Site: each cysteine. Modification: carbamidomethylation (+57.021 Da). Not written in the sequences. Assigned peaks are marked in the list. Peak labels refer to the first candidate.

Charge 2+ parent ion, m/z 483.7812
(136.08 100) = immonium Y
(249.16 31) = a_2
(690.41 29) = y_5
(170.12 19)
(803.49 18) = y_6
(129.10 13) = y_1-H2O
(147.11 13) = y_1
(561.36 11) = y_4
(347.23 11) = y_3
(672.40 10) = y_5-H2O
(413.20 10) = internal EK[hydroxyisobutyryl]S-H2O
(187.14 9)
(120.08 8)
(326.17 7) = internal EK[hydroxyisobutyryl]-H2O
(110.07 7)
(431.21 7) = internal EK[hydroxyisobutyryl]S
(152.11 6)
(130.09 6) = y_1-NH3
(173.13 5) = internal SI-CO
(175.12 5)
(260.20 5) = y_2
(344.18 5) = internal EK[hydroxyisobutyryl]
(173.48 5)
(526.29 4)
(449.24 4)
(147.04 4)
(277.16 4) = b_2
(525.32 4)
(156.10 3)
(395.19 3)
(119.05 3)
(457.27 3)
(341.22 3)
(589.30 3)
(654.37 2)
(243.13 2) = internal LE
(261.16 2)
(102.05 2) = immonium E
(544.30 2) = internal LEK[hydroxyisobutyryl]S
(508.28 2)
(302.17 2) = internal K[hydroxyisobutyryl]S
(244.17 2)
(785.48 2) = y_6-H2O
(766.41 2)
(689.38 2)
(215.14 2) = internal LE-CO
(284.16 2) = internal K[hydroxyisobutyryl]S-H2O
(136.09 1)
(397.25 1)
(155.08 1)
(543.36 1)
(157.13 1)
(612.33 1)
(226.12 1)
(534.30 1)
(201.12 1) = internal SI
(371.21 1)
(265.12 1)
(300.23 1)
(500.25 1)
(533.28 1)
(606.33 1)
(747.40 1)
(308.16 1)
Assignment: YLEK[hydroxyisobutyryl]SIK
Reliability: 90%
PTMs: hydroxyisobutyrylation on K4
Matched intensity: 70%
Cleavages seen: 6 of 6
Source protein: Neurolysin, mitochondrial (Nln, Q91YP2)
Order not fixed by the main ion series: none

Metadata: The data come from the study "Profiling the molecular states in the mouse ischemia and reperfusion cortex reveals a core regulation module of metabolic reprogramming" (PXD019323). The sample was prepared from Mus musculus. Cleavage enzyme: trypsin. Mass spectrometer Q Exactive Plus, fragmentation HCD.